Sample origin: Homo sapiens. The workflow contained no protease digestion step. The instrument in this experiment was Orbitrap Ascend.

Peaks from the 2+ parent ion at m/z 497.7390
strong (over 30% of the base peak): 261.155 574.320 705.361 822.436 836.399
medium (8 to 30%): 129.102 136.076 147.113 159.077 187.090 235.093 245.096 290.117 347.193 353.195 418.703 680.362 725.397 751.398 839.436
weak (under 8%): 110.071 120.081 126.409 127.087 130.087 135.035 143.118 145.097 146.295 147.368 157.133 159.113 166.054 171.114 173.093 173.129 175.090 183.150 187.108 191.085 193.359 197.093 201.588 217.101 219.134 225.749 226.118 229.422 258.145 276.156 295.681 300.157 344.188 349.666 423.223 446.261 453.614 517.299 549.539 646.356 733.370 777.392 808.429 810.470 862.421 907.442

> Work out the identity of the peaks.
[(147.11, "y1"), (276.16, "y2"), (347.19, "y3"), (446.26, "y4"), (517.30, "y5"), (574.32, "y6"), (705.36, "y7"), (836.40, "y8"), (418.70, "y8^2"), (907.44, "y9"), (159.08, "b2"), (290.12, "b3"), (129.10, "y1-H2O"), (130.09, "y1-NH3"), (258.15, "y2-H2O"), (143.12, "internal AV-CO"), (171.11, "internal AV"), (300.16, "internal VAE")]

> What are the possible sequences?
SAMMGAVAEK
Estimated probability: 99%
Runners-up: none

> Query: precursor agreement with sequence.
Calculation gives m/z 497.7384, hence an error of +1.1 ppm.

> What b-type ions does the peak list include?
b2 and b3.

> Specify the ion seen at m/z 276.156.
m/z 276.156 is y2: the last 2 residues (EK), charge 1+.

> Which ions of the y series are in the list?
y1, y2, y3, y4, y5, y6, y7, y8 and y9.